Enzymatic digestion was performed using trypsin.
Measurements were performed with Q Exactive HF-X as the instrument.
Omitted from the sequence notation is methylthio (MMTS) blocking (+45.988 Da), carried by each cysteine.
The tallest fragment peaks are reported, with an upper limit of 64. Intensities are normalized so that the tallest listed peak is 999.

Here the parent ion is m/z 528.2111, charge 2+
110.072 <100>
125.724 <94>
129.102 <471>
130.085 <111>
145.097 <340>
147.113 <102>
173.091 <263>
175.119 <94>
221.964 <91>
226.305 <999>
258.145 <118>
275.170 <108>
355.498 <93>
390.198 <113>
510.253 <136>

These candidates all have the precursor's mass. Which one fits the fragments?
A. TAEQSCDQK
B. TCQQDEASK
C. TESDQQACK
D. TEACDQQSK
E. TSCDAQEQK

Candidate A. Match counts for b and y ions: 4 for A, 1 for B, 1 for C, 1 for D and 2 for E.

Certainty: secure
Annotated peaks:
- y_1, 147.113
- y_2, 275.170
- y_3, 390.198
- b_2, 173.091
- y_1-H2O, 129.102
- y_1-NH3, 130.085
- y_2-NH3, 258.145
- a_2, 145.097